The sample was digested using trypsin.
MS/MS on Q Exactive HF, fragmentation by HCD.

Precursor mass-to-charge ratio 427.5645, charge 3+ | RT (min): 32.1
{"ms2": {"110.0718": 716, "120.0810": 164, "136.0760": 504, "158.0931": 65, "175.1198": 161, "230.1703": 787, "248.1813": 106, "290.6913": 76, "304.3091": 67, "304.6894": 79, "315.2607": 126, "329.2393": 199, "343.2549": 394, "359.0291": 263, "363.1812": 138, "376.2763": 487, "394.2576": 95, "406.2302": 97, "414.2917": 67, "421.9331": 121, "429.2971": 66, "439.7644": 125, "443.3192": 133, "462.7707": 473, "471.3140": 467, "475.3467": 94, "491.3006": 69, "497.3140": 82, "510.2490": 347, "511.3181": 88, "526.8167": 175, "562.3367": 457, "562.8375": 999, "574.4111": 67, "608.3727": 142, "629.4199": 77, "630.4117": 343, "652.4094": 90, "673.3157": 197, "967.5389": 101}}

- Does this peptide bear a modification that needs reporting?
  Yes, it is modified: a TMT 6/10/11-plex tag on the N-terminus.

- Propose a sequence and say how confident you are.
  (+229.16)-LQHYFMGR (99%)

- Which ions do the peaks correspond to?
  {"110.0718": "immonium H", "120.0810": "immonium F", "136.0760": "immonium Y", "158.0931": "y1-NH3", "175.1198": "y1", "230.1703": "intact tag", "304.6894": "b3++", "315.2607": "a1", "343.2549": "b1", "363.1812": "y3", "443.3192": "a2", "471.3140": "b2", "510.2490": "y4", "608.3727": "b3", "673.3157": "y5"}

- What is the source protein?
  IQ calmodulin-binding motif-containing protein 1 (Iqcb1, A0A8I5ZLP5), residues 490 to 497; number of other genes with the same peptide: 1.

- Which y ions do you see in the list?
  y1, y3, y4 and y5.